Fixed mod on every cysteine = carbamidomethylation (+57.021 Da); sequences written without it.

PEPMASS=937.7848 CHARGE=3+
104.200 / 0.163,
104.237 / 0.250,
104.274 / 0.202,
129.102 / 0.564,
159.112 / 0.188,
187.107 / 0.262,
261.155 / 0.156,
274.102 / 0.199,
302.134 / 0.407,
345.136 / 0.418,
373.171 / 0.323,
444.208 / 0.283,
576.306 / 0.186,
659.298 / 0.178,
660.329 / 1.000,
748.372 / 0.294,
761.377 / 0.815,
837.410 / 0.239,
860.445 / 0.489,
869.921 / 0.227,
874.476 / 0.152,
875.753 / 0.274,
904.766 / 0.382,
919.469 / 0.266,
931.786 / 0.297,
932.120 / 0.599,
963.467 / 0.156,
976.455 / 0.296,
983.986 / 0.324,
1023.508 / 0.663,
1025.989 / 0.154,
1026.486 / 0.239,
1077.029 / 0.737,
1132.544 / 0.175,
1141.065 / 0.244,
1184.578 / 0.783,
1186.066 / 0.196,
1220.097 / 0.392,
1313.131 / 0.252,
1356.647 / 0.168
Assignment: VSDAASQWEVKDGSAEKYVTPSTNNK (secure)
PTMs: none
Elemental formula: C120H187N33O45
Calculated monoisotopic mass: 2810.3359 Da
Error: -1.2 ppm
Bonds covered: 16 of 25
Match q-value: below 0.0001
Taxon: Bacteroides intestinalis
Neutral mass: 2810.333 Da
Residues the ladder does not order: V10-D12, G13-E16, P21-N24, N25-K26
Annotation: y1-H2O 129.102, a2 159.112, b2 187.107, y2 261.155, internal-SDA 274.102, b3 302.134, b4 373.171, b5 444.208, y10²⁺ 576.306, b7 659.298, y6 660.329, y14²⁺ 748.372, y7 761.377, y23³⁺ 837.410, y8 860.445, y24³⁺ 875.753, y25³⁺ 904.766, y17²⁺ 919.469, parent-H2O³⁺ 931.786, parent-H2O³⁺ iso1 932.120, b18²⁺ 976.455, y18²⁺ 983.986, y9 1023.508, b19²⁺ 1025.989, b19²⁺ iso1 1026.486, y19²⁺ 1077.029, y20-NH3²⁺ 1132.544, y20²⁺ 1141.065, y21²⁺ 1184.578, y22²⁺ 1220.097, y24²⁺ 1313.131, y25²⁺ 1356.647

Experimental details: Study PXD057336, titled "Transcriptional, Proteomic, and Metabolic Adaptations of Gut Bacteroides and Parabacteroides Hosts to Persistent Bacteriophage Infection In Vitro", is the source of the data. The proteins had been digested by trypsin. Acquired on Orbitrap Exploris 480 with HCD.